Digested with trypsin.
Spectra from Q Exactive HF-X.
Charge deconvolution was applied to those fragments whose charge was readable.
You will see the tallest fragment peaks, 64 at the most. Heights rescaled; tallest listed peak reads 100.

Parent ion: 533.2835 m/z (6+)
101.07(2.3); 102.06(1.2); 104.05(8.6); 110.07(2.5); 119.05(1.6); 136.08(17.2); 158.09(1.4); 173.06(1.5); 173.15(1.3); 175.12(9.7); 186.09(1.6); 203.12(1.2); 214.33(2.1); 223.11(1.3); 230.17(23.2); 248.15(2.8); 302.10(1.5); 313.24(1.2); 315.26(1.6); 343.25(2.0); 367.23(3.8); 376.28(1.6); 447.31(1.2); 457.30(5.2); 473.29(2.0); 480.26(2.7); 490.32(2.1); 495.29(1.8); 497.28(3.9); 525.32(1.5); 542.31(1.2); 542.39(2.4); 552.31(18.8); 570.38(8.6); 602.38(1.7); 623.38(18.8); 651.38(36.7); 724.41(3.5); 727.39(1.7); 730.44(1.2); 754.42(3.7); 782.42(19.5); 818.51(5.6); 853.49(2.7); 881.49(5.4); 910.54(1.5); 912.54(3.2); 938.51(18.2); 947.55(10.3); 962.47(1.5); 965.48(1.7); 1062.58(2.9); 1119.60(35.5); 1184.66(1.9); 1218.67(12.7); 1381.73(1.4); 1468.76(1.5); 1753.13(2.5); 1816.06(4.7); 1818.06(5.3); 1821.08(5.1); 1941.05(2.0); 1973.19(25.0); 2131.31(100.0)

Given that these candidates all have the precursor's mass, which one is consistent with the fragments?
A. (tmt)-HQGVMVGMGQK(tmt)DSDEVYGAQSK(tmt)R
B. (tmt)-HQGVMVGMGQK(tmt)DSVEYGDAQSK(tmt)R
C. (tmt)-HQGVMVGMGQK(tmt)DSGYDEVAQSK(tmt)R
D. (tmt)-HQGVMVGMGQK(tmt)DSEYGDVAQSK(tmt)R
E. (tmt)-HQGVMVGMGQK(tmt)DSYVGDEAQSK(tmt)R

Selected: E, (tmt)-HQGVMVGMGQK(tmt)DSYVGDEAQSK(tmt)R. Ion types: b and y; matched: 13 for A, 13 for B, 13 for C, 13 for D and 17 for E.

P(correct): 0.99
Ions assigned:
imm Q: 101.07
imm E: 102.06
imm M: 104.05
imm H: 110.07
imm Y: 136.08
y(1)-NH3: 158.09
int(GD): 173.06
y(1): 175.12
int(QG): 186.09
whole tag: 230.17
b(2)²⁺: 248.15
int(GDE): 302.10
b(1): 367.23
int(K(tmt)D): 473.29
b(2): 495.29
b(3): 552.31
y(3)-NH3: 602.38
a(4): 623.38
b(4): 651.38
y(4)-NH3: 730.44
a(5): 754.42
b(5): 782.42
y(5): 818.51
a(6): 853.49
b(6): 881.49
b(7): 938.51
y(6): 947.55
y(7): 1062.58
y(8): 1119.60
y(9): 1218.67
y(10): 1381.73
y(11): 1468.76
y(13): 1941.05